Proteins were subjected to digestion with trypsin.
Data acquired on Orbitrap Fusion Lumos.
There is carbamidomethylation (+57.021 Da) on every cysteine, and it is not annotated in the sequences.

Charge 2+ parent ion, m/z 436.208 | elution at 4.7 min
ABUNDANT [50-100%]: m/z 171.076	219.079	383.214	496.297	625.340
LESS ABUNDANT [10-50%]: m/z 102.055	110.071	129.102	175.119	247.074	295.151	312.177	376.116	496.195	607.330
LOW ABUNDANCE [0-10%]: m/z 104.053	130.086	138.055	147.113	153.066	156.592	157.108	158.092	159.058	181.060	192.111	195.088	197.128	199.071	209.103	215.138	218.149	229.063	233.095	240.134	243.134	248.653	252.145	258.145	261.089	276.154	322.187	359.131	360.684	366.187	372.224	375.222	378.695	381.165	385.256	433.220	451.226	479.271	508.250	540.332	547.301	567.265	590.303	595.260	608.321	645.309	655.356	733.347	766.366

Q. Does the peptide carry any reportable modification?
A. Negative.

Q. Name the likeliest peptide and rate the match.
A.
- DMELAHR (prob. 0.99)

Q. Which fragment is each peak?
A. 175.119 = y1 +R; 312.177 = y2 +H; 383.214 = y3 +A; 496.297 = y4 +L; 248.653 = y4++; 625.340 = y5 +E; 378.695 = y6++ +M; 247.074 = b2 +DM; 376.116 = b3 +E; 157.108 = y1-H2O; 158.092 = y1-NH3; 295.151 = y2-NH3; 366.187 = y3-NH3; 479.271 = y4-NH3; 607.330 = y5-H2O; 229.063 = b2-H2O; 219.079 = a2; 209.103 = int(AH); 215.138 = int(EL-CO); 233.095 = int(ME-CO); 243.134 = int(EL); 261.089 = int(ME); 322.187 = int(LAH); 451.226 = int(ELAH); 102.055 = immonium E; 104.053 = immonium M; 110.071 = immonium H